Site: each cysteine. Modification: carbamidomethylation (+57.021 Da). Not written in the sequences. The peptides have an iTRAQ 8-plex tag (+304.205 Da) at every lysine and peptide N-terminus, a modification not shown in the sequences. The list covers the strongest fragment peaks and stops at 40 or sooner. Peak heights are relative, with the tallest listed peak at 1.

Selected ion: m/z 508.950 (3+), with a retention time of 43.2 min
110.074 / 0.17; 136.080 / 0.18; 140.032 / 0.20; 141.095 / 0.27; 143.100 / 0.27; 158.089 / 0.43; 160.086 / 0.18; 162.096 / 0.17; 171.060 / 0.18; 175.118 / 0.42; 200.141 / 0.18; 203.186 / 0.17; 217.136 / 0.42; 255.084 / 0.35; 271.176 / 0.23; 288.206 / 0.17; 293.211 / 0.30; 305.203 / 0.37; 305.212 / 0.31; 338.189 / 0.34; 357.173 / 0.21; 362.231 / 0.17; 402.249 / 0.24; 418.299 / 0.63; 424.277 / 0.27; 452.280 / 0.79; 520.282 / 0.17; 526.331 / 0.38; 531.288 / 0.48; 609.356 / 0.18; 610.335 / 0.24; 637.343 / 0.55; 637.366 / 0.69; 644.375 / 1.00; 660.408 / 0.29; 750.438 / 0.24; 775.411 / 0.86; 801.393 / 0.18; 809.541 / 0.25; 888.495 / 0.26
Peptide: FGQIMIENLR [0.99]
Mods: only the fixed ones
Explained intensity: 48%
Backbone bonds with an ion: 8 of 9
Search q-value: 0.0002
Taxon: Mus musculus
Ion assignments: y1 at 175.118, y2 at 288.206, y3 at 402.249, y4 at 531.288, y5 at 644.375, y6 at 775.411, y7 at 888.495, b1 at 452.280, b3 at 637.366, b4 at 750.438, y1-NH3 at 158.089, y2-NH3 at 271.176, a3 at 609.356, internal IEN at 357.173, whole tag at 305.212

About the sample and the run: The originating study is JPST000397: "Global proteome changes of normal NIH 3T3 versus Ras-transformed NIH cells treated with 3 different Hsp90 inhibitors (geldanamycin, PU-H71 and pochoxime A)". This one is from Mus musculus. Sample conditions: material: cultured fibroblast cells; time: 24 h treatment; medium: DMEM with 10% fetal bovine serum; mixed in run: normal NIH-3T3 and Ras-transformed NIH-3T3 cells treated with vehicle (DMSO), geldanamycin, PU-H71 or pochoxime A. The peptides result from digestion with trypsin. Instrument used: TripleTOF 5600.